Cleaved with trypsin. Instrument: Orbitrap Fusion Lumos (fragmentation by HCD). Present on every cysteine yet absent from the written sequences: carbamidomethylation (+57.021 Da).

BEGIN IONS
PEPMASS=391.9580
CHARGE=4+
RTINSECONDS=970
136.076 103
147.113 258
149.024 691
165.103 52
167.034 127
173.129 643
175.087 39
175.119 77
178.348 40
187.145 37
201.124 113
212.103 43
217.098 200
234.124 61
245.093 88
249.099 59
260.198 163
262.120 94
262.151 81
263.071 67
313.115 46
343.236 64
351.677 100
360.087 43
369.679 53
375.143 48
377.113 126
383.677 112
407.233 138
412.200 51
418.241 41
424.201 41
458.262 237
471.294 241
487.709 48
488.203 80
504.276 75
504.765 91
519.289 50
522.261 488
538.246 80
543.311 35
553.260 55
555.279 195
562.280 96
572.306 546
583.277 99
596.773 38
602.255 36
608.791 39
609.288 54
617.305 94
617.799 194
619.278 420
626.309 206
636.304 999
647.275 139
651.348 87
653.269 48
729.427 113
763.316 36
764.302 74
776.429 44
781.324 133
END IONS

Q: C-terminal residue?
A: It is lysine (K).

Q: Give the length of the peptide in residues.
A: Length: 13 residues.

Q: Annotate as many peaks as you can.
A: 147.11 y_1 +K | 260.20 y_2 +L | 471.29 y_4 +PN | 504.77 y_8 2+ | 562.28 y_9 2+ +D | 626.31 y_10 2+ +Q | 201.12 b_2 +LS | 412.20 b_7 2+ | 617.31 y_10-H2O 2+ | 617.80 y_10-NH3 2+ | 173.13 a_2

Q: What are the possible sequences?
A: LSIQDHERDPNLK (confidence 0.99)

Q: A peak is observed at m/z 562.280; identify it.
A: That's y_9 2+ at m/z 562.280, in other words the last 9 residues (DHERDPNLK), charge 2+.

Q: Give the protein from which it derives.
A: Zinc finger CCCH domain-containing protein 36 (At3g12130, Q9C7C3), residues 147 to 159; it is shared, with other genes numbering 1.